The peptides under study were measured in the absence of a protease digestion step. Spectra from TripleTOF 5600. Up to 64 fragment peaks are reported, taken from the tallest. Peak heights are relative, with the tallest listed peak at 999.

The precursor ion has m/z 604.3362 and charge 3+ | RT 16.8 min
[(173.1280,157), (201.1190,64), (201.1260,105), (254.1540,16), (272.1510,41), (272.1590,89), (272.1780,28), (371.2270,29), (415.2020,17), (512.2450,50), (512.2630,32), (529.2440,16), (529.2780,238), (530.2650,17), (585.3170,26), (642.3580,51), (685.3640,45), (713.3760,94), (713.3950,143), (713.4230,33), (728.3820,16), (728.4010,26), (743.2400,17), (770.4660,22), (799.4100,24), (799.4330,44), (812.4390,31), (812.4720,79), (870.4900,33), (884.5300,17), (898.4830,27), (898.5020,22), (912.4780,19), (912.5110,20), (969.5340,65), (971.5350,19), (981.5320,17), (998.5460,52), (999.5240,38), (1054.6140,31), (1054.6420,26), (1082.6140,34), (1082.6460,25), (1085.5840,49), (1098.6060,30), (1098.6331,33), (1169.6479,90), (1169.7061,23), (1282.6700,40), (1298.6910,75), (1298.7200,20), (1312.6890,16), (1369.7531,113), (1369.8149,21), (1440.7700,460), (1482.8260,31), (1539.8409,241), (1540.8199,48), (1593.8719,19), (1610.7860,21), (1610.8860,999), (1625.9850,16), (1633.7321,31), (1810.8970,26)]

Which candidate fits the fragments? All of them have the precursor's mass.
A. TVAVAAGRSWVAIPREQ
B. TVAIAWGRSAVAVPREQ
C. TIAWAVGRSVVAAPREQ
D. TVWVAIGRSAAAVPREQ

Choice A, TVAVAAGRSWVAIPREQ.

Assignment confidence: 99%
Peak identities: [(173.1280, "a2"), (201.1260, "b2"), (254.1540, "b3-H2O"), (272.1590, "b3"), (371.2270, "b4"), (512.2450, "y4-NH3"), (529.2780, "y4"), (585.3170, "b12^2+"), (642.3580, "y5"), (685.3640, "y12^2+"), (713.3950, "y6"), (812.4720, "y7"), (981.5320, "b10-H2O"), (998.5460, "y8"), (999.5240, "b10"), (1085.5840, "y9"), (1098.6060, "b11"), (1169.6479, "b12"), (1298.6910, "y11"), (1369.7531, "y12"), (1440.7700, "y13"), (1539.8409, "y14"), (1593.8719, "y15-NH3"), (1610.8860, "y15")]